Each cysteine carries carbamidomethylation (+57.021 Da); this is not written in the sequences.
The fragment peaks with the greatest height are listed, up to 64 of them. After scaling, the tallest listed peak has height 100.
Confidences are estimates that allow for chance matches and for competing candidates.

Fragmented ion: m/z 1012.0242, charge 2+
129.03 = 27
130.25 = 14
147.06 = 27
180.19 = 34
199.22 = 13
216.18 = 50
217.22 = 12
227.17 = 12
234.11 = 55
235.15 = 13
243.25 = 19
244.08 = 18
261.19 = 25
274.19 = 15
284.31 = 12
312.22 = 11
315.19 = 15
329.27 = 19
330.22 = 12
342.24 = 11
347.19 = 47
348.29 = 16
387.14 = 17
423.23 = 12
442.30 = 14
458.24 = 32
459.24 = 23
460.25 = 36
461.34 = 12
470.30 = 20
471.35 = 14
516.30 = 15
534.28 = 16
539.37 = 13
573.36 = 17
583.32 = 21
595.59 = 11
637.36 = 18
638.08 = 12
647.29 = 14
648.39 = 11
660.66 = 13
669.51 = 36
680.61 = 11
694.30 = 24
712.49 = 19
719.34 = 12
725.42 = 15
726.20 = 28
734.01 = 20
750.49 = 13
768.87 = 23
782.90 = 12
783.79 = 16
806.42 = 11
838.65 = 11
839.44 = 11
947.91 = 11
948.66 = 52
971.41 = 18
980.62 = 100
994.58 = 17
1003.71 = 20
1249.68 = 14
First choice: LM[Oxidation]SGEIKGDQDM[Oxidation]ILLLSK
Estimated probability: 99%
Also possible: -
Mods: oxidation on M2 and oxidation on M12 | Chemical formula: C86H151N21O30S2 | Monoisotopic mass: 2022.0377 Da | Matched intensity: 31% | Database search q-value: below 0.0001 | Precursor neutral mass: 2022.034 Da | Residues the ladder does not order: L1-M2, G4-E5, K7-Q10, D11-I13
Peak assignments: 234.11 y2, 948.66 y8, 347.19 y3, 460.25 y4, 669.51 b12^2+ or y6-NH3, 129.03 y1-H2O, 147.06 y1, 261.19 b2, 573.36 y5, 387.14 b4-H2O, 534.28 b5, 442.30 y4-H2O, 647.29 b6, 461.34 y4 isotope, 838.65 y15^2+

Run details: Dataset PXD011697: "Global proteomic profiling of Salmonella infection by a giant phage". Origin (species): Salmonella phage SPN3US. Sample details: material: cells; medium: M9CA medium with glucose. The protease here was trypsin. Note that the instrument was Orbitrap Fusion Lumos. Fragment m/z values are accurate only to about 0.5.